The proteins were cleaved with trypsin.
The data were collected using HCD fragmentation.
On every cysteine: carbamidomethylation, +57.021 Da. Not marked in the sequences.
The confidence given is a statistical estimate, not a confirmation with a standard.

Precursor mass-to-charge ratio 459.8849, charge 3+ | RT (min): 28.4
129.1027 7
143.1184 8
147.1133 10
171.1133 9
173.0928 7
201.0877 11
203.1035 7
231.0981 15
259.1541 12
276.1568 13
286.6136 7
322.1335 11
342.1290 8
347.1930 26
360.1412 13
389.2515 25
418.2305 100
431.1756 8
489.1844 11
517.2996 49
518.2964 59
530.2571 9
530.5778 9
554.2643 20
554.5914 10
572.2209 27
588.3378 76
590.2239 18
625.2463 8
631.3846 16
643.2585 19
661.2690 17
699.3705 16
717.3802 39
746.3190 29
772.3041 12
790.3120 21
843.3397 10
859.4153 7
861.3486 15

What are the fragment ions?
mz,ion
129.10,y1-H2O
143.12,int. AV-CO
147.11,y1
171.11,int. AV
173.09,int. TA
201.09,int. AQ[Deamidated]
203.10,a2
231.10,b2
259.15,y5++
276.16,y2
342.13,b3-H2O
347.19,y3
360.14,b3
418.23,y4
431.18,int. EETA
489.18,b4
517.30,y5
572.22,b5-H2O
588.34,y6
643.26,b6-H2O
661.27,b6
699.37,y7-H2O
717.38,y7
772.30,b7-H2O
790.31,b7
843.34,b8-H2O
861.35,b8

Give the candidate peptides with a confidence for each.
TEEETAQ[Deamidated]AVAAEK [near certain]

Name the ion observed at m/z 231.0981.
The ion b2 gives the peak at m/z 231.0981; it corresponds to the first 2 residues (TE), charge 1+.